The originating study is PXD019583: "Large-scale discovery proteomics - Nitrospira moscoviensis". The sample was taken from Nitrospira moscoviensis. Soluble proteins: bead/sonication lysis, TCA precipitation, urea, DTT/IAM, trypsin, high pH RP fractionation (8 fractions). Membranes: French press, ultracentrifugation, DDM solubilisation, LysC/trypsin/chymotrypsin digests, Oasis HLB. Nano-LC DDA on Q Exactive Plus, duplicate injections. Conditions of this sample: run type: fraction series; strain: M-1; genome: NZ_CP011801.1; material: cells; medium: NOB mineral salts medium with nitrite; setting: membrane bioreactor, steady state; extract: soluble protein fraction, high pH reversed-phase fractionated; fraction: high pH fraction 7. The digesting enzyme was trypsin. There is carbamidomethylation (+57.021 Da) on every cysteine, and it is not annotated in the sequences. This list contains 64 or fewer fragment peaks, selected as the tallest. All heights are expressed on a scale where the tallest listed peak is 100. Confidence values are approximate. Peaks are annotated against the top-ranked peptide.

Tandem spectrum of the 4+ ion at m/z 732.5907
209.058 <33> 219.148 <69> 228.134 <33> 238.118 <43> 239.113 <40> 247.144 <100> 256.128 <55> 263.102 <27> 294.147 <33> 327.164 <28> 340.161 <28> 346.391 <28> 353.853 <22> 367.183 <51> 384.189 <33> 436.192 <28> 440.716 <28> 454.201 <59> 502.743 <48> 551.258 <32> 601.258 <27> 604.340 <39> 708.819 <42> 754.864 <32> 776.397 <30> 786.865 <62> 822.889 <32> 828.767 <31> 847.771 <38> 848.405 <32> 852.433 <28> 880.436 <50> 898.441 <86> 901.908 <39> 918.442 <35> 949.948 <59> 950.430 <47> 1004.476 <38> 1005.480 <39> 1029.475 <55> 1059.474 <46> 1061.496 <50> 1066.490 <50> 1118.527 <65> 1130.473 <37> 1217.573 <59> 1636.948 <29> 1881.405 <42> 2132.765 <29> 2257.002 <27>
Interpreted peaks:
294.147 → y2 +M[+15.9949]K
1059.474 → y9
708.819 → y14 2+
786.865 → y16 2+ +GV
949.948 → y20 2+
239.113 → b2 +TH
340.161 → b3 +T
454.201 → b4 +N
551.258 → b5 +P
898.441 → b8 +LSF
1029.475 → b9 +M
848.405 → y8-CH4SO
754.864 → y16-CH4SO 2+
436.192 → b4-H2O
367.183 → b7-H2O 2+
880.436 → b8-H2O
440.716 → b8-H2O 2+
228.134 → int. AGV
238.118 → int. PSA-H2O
256.128 → int. PSA
327.164 → int. PSAA
384.189 → int. PSAAG
Interpretation: THTNPLSFMPSAAGVGSAAAFGHSAEHM[+15.9949]K
Probability: 90%
Alternative assignments: none close
PTMs: oxidation on M28; Formula: C126H191N37O40S2; Calculated mass: 2926.3490 Da; Cleavages seen: 10 of 28; Taxon: Nitrospira moscoviensis; Stretches of unproven order: T1-H2, L6-F8, P10-A13, G14-V15, G16-A20, F21-H27, M28-K29
Probably mixed in: FVVGGPMGDTGLTGR, 2+, precursor 732.37. Ions: b2 247.144, y6 604.340, y10 1004.476, y11 1061.496, y12 1118.527